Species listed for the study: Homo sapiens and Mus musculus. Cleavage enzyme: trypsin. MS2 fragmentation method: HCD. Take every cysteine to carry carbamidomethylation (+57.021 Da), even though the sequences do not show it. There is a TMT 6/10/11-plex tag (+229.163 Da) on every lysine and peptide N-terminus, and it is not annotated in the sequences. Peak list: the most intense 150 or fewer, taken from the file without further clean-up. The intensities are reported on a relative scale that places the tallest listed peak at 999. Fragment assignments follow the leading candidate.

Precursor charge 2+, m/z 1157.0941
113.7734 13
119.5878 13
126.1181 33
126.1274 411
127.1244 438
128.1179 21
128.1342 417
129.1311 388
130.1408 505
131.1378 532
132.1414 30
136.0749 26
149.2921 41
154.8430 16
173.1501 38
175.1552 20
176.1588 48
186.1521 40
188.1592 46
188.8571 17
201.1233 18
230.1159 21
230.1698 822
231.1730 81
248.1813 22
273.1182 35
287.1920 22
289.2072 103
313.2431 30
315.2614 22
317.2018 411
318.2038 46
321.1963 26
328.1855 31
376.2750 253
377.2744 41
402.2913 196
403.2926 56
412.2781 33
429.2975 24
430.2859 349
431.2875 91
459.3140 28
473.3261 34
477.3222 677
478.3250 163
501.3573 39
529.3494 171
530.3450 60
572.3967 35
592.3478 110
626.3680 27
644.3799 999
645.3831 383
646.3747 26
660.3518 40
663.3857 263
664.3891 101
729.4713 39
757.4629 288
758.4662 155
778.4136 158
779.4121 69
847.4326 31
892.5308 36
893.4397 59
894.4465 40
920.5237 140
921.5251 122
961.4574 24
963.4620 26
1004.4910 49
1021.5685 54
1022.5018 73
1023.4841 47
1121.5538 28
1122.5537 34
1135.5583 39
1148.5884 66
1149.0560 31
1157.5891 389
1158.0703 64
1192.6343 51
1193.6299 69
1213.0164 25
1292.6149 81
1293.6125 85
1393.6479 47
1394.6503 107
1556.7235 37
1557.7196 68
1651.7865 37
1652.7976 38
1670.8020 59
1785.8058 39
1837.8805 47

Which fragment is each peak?
  376.2750 y1+
  477.3222 y2+
  592.3478 y3+
  663.3857 y4+
  778.4136 y5+
  893.4397 y6+
  1121.5538 y8+
  1292.6149 y10+
  1393.6479 y11+
  1556.7235 y12+
  317.2018 b1+
  430.2859 b2+
  529.3494 b3+
  644.3799 b4+
  757.4629 b5+
  920.5237 b6+
  1021.5685 b7+
  1192.6343 b9+
  459.3140 y2-H2O+
  1651.7865 y13-H2O+
  412.2781 b2-H2O+
  626.3680 b4-H2O+
  289.2072 a1+
  402.2913 a2+
  501.3573 a3+
  729.4713 a5+
  892.5308 a6+
  1148.5884 prec-NH3++
  273.1182 int(TGN)
  328.1855 int(IVD)
  136.0749 Y immonium
  230.1698 tag ion
  126.1181 tag reporter
  126.1274 tag reporter
  127.1244 tag reporter
  128.1342 tag reporter
  129.1311 tag reporter
  130.1408 tag reporter
  131.1378 tag reporter
  132.1414 tag reporter 13C
  231.1730 tag ion 13C
  318.2038 b1+ 13C
  377.2744 y1+ 13C
  403.2926 a2+ 13C
  431.2875 b2+ 13C
  478.3250 y2+ 13C
  645.3831 b4+ 13C
  664.3891 y4+ 13C
  758.4662 b5+ 13C
  779.4121 y5+ 13C
  894.4465 y6+ 13C
  921.5251 b6+ 13C
  1122.5537 y8+ 13C
  1193.6299 b9+ 13C
  1293.6125 y10+ 13C
  1557.7196 y12+ 13C
  1652.7976 y13-H2O+ 13C

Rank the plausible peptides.
SIVDLYTGNVEDDADTK - 99%